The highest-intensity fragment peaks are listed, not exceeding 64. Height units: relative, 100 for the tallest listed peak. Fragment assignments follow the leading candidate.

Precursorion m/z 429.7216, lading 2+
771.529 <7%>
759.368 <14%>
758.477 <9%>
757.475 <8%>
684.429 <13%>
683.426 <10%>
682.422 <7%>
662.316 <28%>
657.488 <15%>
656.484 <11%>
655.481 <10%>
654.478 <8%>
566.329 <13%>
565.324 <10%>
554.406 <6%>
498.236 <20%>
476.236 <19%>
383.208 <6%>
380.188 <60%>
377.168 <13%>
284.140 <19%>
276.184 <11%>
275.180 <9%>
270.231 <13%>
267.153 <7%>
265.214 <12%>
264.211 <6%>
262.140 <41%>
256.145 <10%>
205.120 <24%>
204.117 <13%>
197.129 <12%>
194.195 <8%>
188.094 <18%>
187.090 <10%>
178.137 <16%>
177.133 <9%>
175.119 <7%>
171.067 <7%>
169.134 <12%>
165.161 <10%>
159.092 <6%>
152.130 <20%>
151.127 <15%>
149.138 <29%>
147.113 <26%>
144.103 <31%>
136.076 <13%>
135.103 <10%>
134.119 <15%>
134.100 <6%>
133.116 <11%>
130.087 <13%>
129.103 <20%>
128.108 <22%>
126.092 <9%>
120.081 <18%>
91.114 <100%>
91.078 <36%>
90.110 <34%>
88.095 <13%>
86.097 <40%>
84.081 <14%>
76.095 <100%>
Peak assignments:
84.081 → imm. K-NH3
129.103 → y1-H2O
130.087 → y1-NH3
147.113 → y1
159.092 → imm. W
169.134 → a2
197.129 → b2
262.140 → y2
377.168 → y3
380.188 → y6(2+)
383.208 → b3
476.236 → y4
498.236 → internal-PWVD
662.316 → y5
759.368 → y6
Top hit: VPWVDDK (very high, 99%)
Monoisotopic mass: 857.4283 Da
Explained intensity: 26%
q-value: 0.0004
Order not shown by the fragments: none

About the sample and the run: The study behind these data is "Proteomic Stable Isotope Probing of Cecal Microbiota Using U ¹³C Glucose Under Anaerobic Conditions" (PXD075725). Sample conditions: organism: mouse cecal microbiota; treatment: 100% U-13C glucose labelling; medium: deoxygenated M9 medium with 0.3 g/L sodium thioglycolate; setting: anaerobic incubation. Digestion of the proteins employed trypsin. Instrument and fragmentation method: Orbitrap Fusion Lumos, HCD.